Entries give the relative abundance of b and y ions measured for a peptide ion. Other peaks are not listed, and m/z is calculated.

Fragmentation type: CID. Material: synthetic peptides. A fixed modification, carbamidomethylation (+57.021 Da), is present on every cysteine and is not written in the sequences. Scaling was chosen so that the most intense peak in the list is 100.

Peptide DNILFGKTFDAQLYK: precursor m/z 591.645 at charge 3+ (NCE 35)
```
737.383 / 100% = y6
884.451 / 63% = y7
442.729 / 44% = y7^2
622.356 / 44% = y5
493.253 / 40% = y8^2
732.380 / 36% = b13^2
576.290 / 34% = b10^2
518.777 / 30% = b9^2
310.176 / 26% = y2
343.161 / 26% = b3
551.319 / 26% = y4
445.243 / 25% = b8^2
788.430 / 22% = b7
230.077 / 21% = b2
813.912 / 21% = b14^2
423.260 / 19% = y3
889.478 / 18% = b8
675.838 / 17% = b12^2
985.499 / 14% = y8
311.682 / 8% = y5^2
394.719 / 8% = b7^2
557.301 / 7% = y9^2
829.451 / 7% = y14^2
369.195 / 6% = y6^2
456.245 / 6% = b4
603.314 / 6% = b5
659.346 / 6% = y11^2
1036.546 / 6% = b9
611.809 / 4% = b11^2
276.163 / 2% = y4^2
660.335 / 2% = b6
212.134 / 1% = y3^2
1151.573 / 1% = b10
```

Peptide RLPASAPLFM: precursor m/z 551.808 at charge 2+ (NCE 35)
```
477.282 / 100% = b9^2
507.264 / 39% = y4
596.352 / 38% = b6
806.488 / 26% = b8
297.127 / 15% = y2
953.557 / 15% = b9
525.314 / 7% = b5
403.748 / 6% = b8^2
263.161 / 5% = b5^2
438.282 / 4% = b4
578.301 / 4% = y5
270.192 / 3% = b2
833.423 / 3% = y8
298.679 / 2% = b6^2
347.206 / 2% = b7^2
665.333 / 2% = y6
```

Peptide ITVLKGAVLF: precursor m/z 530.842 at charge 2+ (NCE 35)
```
474.300 / 100% = y9^2
846.545 / 79% = y8
895.598 / 77% = b9
782.513 / 61% = b8
747.476 / 28% = y7
279.170 / 25% = y2
448.302 / 22% = b9^2
634.392 / 22% = y6
215.139 / 19% = b2
166.086 / 16% = y1
427.292 / 14% = b4
683.445 / 13% = b7
506.297 / 12% = y5
555.386 / 11% = b5
378.239 / 7% = y3
947.592 / 6% = y9
314.207 / 5% = b3
423.776 / 4% = y8^2
374.242 / 3% = y7^2
391.760 / 3% = b8^2
342.226 / 2% = b7^2
612.408 / 2% = b6
317.700 / 1% = y6^2
449.276 / 1% = y4
```

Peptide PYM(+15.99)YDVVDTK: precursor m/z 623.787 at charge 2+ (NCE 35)
```
986.450 / 100% = y8
839.415 / 94% = y7
999.413 / 91% = b8
248.160 / 63% = y2
561.324 / 37% = y5
575.260 / 36% = y9^2
408.159 / 35% = b3
686.249 / 32% = b5
261.123 / 27% = b2
676.351 / 26% = y6
1149.513 / 26% = y9
884.386 / 19% = b7
363.187 / 18% = y3
785.317 / 17% = b6
462.256 / 16% = y4
571.222 / 14% = b4
1100.460 / 6% = b9
493.729 / 5% = y8^2
338.679 / 1% = y6^2
```

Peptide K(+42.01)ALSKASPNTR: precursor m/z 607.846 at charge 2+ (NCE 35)
```
645.331 / 100% = y6
487.262 / 73% = y4
860.458 / 64% = y8
574.294 / 61% = y5
355.234 / 50% = b3
773.426 / 42% = y7
973.543 / 41% = y9
242.150 / 28% = b2
641.398 / 20% = b6
728.430 / 20% = b7
442.266 / 19% = b4
522.793 / 15% = y10^2
570.361 / 10% = b5
387.217 / 6% = y7^2
520.790 / 5% = b10^2
1040.573 / 5% = b10
276.167 / 4% = y2
430.733 / 4% = y8^2
470.267 / 4% = b9^2
939.526 / 4% = b9
1044.580 / 4% = y10
175.119 / 2% = y1
364.719 / 2% = b7^2
390.210 / 2% = y3
825.483 / 2% = b8
285.684 / 1% = b5^2
```

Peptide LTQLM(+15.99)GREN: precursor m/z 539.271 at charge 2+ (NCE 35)
```
735.345 / 100% = y6
475.226 / 94% = y4
622.261 / 88% = y5
432.206 / 65% = y7^2
482.729 / 59% = y8^2
863.404 / 59% = y7
456.282 / 47% = b4
473.245 / 47% = b8^2
603.317 / 29% = b5
816.440 / 26% = b7
343.198 / 21% = b3
215.139 / 15% = b2
945.482 / 15% = b8
408.723 / 9% = b7^2
418.204 / 9% = y3
311.634 / 6% = y5^2
660.339 / 6% = b6
964.452 / 6% = y8
262.103 / 3% = y2
368.176 / 3% = y6^2
```

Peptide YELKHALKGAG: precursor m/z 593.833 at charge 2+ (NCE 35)
```
556.317 / 100% = b10^2
653.373 / 98% = y7
492.287 / 84% = b8^2
447.780 / 69% = y9^2
855.472 / 49% = b7
293.113 / 35% = b2
520.798 / 28% = b9^2
516.314 / 27% = y6
781.468 / 25% = y8
894.552 / 22% = y9
332.193 / 21% = y4
512.301 / 20% = y10^2
983.567 / 20% = b8
742.388 / 19% = b6
445.277 / 17% = y5
406.197 / 15% = b3
534.292 / 11% = b4
327.190 / 9% = y7^2
391.238 / 7% = y8^2
671.351 / 5% = b5
428.240 / 4% = b7^2
371.698 / 3% = b6^2
204.098 / 2% = y3
336.179 / 1% = b5^2
1023.595 / 1% = y10
```

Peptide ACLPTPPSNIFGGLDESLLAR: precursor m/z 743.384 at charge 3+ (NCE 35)
```
803.426 / 100% = y7
1030.553 / 78% = y10
589.314 / 61% = y11^2
640.312 / 51% = b6
794.920 / 47% = y15^2
359.240 / 39% = y3
973.531 / 39% = y9
559.356 / 38% = y5
688.399 / 33% = y6
1177.621 / 30% = y11
472.324 / 27% = y4
246.156 / 23% = y2
916.510 / 18% = y8
515.780 / 17% = y10^2
345.159 / 12% = b3
942.497 / 10% = y18^2
487.269 / 9% = y9^2
999.039 / 8% = y19^2
1051.524 / 7% = b10
843.446 / 6% = y16^2
458.759 / 5% = y8^2
543.260 / 5% = b5
232.075 / 4% = b2
645.856 / 4% = y12^2
402.217 / 3% = y7^2
702.878 / 3% = y13^2
1198.593 / 3% = b11
1255.614 / 2% = b12
344.703 / 1% = y6^2
442.212 / 1% = b4
746.394 / 1% = y14^2
824.397 / 1% = b8
1290.705 / 1% = y12
```

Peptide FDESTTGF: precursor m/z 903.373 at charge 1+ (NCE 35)
```
681.273 / 100% = b6
738.294 / 100% = b7
580.225 / 49% = b5
641.278 / 31% = y6
756.305 / 31% = y7
392.145 / 28% = b3
425.203 / 25% = y4
512.235 / 23% = y5
479.177 / 18% = b4
263.103 / 7% = b2
324.155 / 5% = y3
```

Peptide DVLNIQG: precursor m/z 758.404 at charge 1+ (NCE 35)
```
555.314 / 100% = b5
683.372 / 35% = b6
442.230 / 22% = b4
544.309 / 9% = y5
431.225 / 5% = y4
317.182 / 2% = y3
328.187 / 2% = b3
```

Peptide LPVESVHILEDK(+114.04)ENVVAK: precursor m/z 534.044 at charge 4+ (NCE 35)
```
674.029 / 100% = y17^3
641.678 / 40% = y16^3
451.259 / 21% = y7^2
616.830 / 11% = b11^2
686.378 / 10% = y11^2
606.320 / 9% = b15^3
625.356 / 9% = b6
629.836 / 9% = y10^2
381.711 / 8% = b7^2
659.372 / 8% = y6
317.218 / 7% = y3
559.316 / 6% = b10^2
438.253 / 5% = b8^2
492.268 / 5% = b12^3
526.287 / 5% = b5
663.021 / 5% = b17^3
847.957 / 5% = y14^2
912.479 / 5% = y15^2
218.150 / 4% = y2
416.287 / 4% = y4
508.772 / 4% = y8^2
573.293 / 4% = y9^2
608.655 / 4% = y15^3
211.144 / 3% = b2
503.607 / 3% = y12^3
639.342 / 3% = b16^3
762.414 / 3% = b7
439.255 / 2% = b4
457.921 / 2% = y11^3
494.795 / 2% = b9^2
565.641 / 2% = y14^3
754.907 / 2% = y12^2
802.420 / 2% = b13^2
901.510 / 2% = y7
737.899 / 1% = b12^2
804.441 / 1% = y13^2
875.499 / 1% = b8
```

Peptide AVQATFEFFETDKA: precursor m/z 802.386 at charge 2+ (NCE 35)
```
1234.563 / 100% = y10
986.447 / 90% = y8
1133.515 / 89% = y9
857.404 / 71% = y7
710.336 / 59% = y6
563.267 / 50% = y5
434.225 / 36% = y4
1041.504 / 35% = b9
1170.547 / 35% = b10
894.436 / 33% = b8
747.367 / 28% = b7
1386.621 / 26% = b12
618.325 / 20% = b6
471.256 / 16% = b5
1271.594 / 11% = b11
370.208 / 10% = b4
757.862 / 9% = b13^2
333.177 / 8% = y3
766.867 / 8% = y13^2
493.727 / 2% = y8^2
299.171 / 1% = b3
653.304 / 1% = y11^2
```